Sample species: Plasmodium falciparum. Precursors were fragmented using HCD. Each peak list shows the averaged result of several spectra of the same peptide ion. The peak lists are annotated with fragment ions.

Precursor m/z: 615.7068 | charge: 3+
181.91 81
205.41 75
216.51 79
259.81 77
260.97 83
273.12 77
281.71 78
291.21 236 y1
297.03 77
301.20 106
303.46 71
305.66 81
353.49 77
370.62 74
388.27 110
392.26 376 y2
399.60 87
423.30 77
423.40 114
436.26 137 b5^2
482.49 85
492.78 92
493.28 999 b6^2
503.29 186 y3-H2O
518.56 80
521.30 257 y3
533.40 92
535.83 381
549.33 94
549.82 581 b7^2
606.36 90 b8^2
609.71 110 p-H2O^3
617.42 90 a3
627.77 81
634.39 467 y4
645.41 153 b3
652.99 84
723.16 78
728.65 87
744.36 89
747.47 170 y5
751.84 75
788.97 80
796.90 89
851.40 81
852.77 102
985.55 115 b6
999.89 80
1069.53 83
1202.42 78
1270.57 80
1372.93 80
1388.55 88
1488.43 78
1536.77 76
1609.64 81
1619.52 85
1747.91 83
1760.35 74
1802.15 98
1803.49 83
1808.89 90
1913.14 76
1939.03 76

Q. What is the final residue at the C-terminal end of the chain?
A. K (lysine).

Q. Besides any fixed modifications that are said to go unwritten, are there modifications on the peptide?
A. Yes, modified as follows: an iTRAQ 4-plex tag on the N-terminus, an iTRAQ 4-plex tag on K3 and an iTRAQ 4-plex tag on K12.

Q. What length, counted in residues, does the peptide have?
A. Residues: 12.

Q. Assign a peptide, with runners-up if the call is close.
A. [iTRAQ4plex]-DLK[iTRAQ4plex]PENILLETK[iTRAQ4plex]
Reliability: confident
Also possible: none close

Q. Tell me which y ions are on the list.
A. y1, y2, y3, y4 and y5.

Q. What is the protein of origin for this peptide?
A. Calcium-dependent protein kinase 4 (CDPK4, Q8IBS5), residues 193 to 204.